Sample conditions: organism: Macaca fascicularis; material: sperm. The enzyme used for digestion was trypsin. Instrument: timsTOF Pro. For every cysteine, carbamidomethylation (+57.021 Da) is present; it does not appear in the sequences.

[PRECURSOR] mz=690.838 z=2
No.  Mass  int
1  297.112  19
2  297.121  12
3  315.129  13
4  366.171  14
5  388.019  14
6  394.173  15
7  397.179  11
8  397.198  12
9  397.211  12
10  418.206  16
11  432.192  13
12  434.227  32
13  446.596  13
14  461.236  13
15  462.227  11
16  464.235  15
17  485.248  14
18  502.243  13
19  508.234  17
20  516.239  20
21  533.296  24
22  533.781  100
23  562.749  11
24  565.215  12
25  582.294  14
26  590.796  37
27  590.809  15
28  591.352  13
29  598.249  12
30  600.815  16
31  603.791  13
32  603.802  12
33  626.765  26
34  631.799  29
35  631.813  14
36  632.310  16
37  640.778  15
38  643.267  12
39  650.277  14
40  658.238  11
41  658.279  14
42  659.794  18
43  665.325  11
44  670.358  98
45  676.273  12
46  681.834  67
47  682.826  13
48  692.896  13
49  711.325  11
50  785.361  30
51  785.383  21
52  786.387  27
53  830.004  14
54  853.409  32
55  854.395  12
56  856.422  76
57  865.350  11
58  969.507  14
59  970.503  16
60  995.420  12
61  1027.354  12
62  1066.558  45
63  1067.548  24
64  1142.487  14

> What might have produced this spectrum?
#1 EANPLADHVSATR, secure

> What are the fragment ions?
y10²⁺ = 533.781; y6 = 670.358; y8 = 856.422; precursor-H2O²⁺ = 681.834; y10 = 1066.558; y4 = 434.227; y5 = 533.296; y7 = 785.383; b5-NH3 = 508.234; y9+i = 970.503; b4-H2O = 394.173; y11²⁺ = 590.809; y9 = 969.507; y9²⁺ = 485.248; y11-NH3²⁺ = 582.294; b3 = 315.129; b12²⁺ = 603.791; b3-H2O = 297.121; b7 = 711.325

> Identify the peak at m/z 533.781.
Assignment for m/z 533.781: y10²⁺, i.e. the last 10 residues (PLADHVSATR), charge 2+.

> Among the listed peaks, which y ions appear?
y4, y5, y6, y7, y8, y9, y10 and y11.

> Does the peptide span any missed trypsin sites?
The peptide contains none.